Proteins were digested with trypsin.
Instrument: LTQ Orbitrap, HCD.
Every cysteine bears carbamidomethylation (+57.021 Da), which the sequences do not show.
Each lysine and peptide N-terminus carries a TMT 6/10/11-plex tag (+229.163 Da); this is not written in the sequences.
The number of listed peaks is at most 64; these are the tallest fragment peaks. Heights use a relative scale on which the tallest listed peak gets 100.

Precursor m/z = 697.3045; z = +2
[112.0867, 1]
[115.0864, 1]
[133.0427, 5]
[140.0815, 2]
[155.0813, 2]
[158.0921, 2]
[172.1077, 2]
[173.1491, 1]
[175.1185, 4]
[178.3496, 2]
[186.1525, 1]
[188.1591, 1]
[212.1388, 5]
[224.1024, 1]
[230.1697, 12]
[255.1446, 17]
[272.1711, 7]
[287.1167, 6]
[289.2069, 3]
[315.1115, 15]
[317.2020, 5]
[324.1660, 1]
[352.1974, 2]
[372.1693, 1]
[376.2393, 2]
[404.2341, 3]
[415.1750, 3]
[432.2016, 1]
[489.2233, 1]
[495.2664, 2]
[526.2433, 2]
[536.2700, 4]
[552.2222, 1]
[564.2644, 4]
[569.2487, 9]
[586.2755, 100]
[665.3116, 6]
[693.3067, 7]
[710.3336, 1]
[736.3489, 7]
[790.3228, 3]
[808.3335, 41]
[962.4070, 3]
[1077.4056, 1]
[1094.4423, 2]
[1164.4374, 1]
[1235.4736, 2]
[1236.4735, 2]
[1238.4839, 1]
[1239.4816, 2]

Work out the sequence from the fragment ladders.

Precursor: m/z 697.3045; charge: 2+; neutral mass: 1392.594 Da.

The y ions, taken from the C-terminus, build up from water plus a proton (19.018):
y1 175.1185: +156.1007 = R
y2 272.1711: +97.0526 = P
y3 432.2016: +160.0305 = C(+57.02)
y4 489.2233: +57.0217 = G
y5 586.2755: +97.0522 = P
y? 1077.4056: +491.1301 = an open gap
Remaining mass between the last y ion and MH+: 316.20 = S with the terminal +229.16

From a start of one proton (1.007), the b ions read from the N-terminal end:
b1 317.2020: +316.1947 = S with the terminal +229.16
b2 404.2341: +87.0321 = S
b3 564.2644: +160.0303 = C(+57.02)
b4 693.3067: +129.0423 = E
b5 808.3335: +115.0268 = D
b7 962.4070: +154.0735 = a gap that fits G + P (order open)
Beyond the last b ion, up to the whole peptide (MH+, less water): 413.18 = an open gap

Record: peptide SSCEDPGCPR, matched; mass 1392.596 Da, calculated.

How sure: 99%
What each peak is: 586.28 = y5+; 808.33 = b5+; 255.14 = y2-NH3+; 315.11 = int(PGC); 230.17 = tag ion; 569.25 = y5-NH3+; 693.31 = b4+; 272.17 = y2+; 665.31 = a4+; 133.04 = Imm-C(cam); 317.20 = b1+; 564.26 = b3+; 175.12 = y1+; 536.27 = a3+; 415.18 = y3-NH3+; 404.23 = b2+; 962.41 = b7+; 289.21 = a1+; 790.32 = b5-H2O+; 158.09 = y1-NH3+; 155.08 = int(PG); 376.24 = a2+; 489.22 = y4+; 432.20 = y3+; 112.09 = Imm-R-NH3; 1077.41 = y9+